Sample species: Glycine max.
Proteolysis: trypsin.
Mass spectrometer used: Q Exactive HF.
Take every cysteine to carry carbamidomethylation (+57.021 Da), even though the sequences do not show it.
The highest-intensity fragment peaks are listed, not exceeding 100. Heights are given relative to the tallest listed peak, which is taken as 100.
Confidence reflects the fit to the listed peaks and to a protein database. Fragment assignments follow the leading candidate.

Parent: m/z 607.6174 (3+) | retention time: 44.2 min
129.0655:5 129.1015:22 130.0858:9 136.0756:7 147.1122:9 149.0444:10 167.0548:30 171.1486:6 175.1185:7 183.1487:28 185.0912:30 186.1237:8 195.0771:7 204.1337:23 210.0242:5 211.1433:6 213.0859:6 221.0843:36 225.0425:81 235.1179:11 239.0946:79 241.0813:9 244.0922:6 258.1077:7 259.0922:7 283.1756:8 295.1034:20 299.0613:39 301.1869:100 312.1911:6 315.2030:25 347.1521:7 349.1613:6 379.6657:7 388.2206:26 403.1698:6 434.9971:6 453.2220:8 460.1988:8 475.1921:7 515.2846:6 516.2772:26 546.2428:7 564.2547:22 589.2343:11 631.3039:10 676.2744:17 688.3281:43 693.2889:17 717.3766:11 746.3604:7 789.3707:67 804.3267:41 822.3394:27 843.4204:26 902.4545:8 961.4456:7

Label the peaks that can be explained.
147.11 is y(1) +K; 204.13 is y(2) +G; 301.19 is y(3) +P; 388.22 is y(4) +S; 516.28 is y(6) +GA; 631.30 is y(7) +D; 688.33 is y(8) +G; 789.37 is y(9) +T; 902.45 is y(10) +L; 259.09 is b(2) +EE; 822.34 is b(7); 460.20 is b(8)++ +P; 129.10 is y(1)-H2O; 130.09 is y(1)-NH3; 186.12 is y(2)-H2O; 283.18 is y(3)-H2O; 241.08 is b(2)-H2O; 475.19 is b(4)-H2O; 589.23 is b(5)-H2O; 676.27 is b(6)-H2O; 804.33 is b(7)-H2O; 129.07 is int. GA; 183.15 is int. PL-CO; 185.09 is int. SP; 211.14 is int. PL; 235.12 is int. PH; 244.09 is int. DGA; 312.19 is int. PLT; 349.16 is int. PHN; 564.25 is int. PHNSQ

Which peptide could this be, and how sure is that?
{"EEPHNSQPLTGDGASPGK": 0.99}

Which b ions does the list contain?
b2, b7 and b8.

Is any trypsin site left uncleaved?
No.